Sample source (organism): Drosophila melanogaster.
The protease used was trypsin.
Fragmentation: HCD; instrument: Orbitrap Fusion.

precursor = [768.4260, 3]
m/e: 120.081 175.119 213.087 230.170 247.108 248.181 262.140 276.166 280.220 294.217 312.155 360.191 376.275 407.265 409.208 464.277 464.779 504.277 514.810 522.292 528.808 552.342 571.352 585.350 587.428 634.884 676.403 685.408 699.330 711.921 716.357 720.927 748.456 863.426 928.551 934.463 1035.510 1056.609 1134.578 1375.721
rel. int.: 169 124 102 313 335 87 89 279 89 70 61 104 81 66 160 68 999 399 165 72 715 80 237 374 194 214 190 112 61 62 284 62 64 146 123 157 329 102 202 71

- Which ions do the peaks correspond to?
  - 175.119: y1
- 276.166: y2
- 504.277: y4
- 716.357: y6
- 863.426: y7
- 934.463: y8
- 1035.510: y9
- 1134.578: y10
- 1375.721: y12
- 587.428: b1
- 294.217: b1++
- 407.265: b3++
- 928.551: b4
- 464.779: b4++
- 1056.609: b5
- 528.808: b5++
- 585.350: b6++
- 634.884: b7++
- 685.408: b8++
- 720.927: b9++
- 699.330: y6-NH3
- 676.403: b8-H2O++
- 711.921: b9-H2O++
- 213.087: internal PD
- 312.155: internal PDV
- 120.081: imm F
- 230.170: cleaved tag

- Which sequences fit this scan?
  [TMT6plex]-K[TMT6plex]PEDQIVTAFPDVETR 0.99

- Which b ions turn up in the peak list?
  b1, b3, b4, b5, b6, b7, b8 and b9.

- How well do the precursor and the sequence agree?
  From the calculated m/z, 768.4264, an error of -0.6 ppm follows.

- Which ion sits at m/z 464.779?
  m/z 464.779: b4++, the first 4 residues (KPED), charge 2+.

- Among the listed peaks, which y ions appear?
  y1, y2, y4, y6, y7, y8, y9, y10 and y12.